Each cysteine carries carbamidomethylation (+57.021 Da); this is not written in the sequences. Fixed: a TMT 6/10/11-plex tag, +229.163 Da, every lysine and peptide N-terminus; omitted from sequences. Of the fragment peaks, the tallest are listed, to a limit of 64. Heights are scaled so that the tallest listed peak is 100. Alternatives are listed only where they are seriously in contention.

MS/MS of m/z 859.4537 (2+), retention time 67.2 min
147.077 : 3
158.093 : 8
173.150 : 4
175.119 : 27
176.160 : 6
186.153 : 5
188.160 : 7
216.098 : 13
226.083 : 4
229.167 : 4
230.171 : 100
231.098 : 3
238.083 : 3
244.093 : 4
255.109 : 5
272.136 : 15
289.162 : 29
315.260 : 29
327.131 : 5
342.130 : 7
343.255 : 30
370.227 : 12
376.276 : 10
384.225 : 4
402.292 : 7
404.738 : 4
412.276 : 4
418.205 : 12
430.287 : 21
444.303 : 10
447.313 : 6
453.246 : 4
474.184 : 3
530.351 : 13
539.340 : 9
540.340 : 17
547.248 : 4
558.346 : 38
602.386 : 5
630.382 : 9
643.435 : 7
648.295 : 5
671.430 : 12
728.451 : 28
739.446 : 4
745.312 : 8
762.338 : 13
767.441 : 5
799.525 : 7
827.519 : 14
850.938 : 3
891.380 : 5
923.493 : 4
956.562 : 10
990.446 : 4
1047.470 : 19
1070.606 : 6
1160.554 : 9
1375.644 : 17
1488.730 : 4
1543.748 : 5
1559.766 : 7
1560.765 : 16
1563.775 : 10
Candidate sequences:
1. LSQIGVENTEENR: 0.99
Modifications: only the fixed ones | Mass error: +4.8 ppm | Matched intensity: 76% | Bonds covered: 12 of 12 | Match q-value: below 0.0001 | Taxon: Mus musculus | Measured neutral mass: 1716.893 Da | Residues the ladder does not order: none
Peak assignments: {"175.119": "y1", "289.162": "y2", "418.205": "y3", "547.248": "y4", "648.295": "y5", "762.338": "y6", "891.380": "y7", "990.446": "y8", "1047.470": "y9", "1160.554": "y10", "1375.644": "y12", "343.255": "b1", "430.287": "b2", "558.346": "b3", "671.430": "b4", "728.451": "b5", "827.519": "b6", "956.562": "b7", "1070.606": "b8", "158.093": "y1-NH3", "272.136": "y2-NH3", "745.312": "y6-NH3", "412.276": "b2-H2O", "540.340": "b3-H2O", "315.260": "a1", "402.292": "a2", "530.351": "a3", "643.435": "a4", "799.525": "a6", "850.938": "prec-NH3++", "216.098": "internal-SQ", "226.083": "internal-EN-H2O", "231.098": "internal-TE", "244.093": "internal-EN", "474.184": "internal-ENTE", "230.171": "tag ion"}

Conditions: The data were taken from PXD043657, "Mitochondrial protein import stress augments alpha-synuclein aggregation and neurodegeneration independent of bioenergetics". Sample species: Mus musculus. Sample details: material: spinal cord, Triton X-100 insoluble fraction; extract: 0.5% Triton X-100 insoluble fraction. Proteins were proteolysed with trypsin. Instrument used: Orbitrap Fusion Lumos.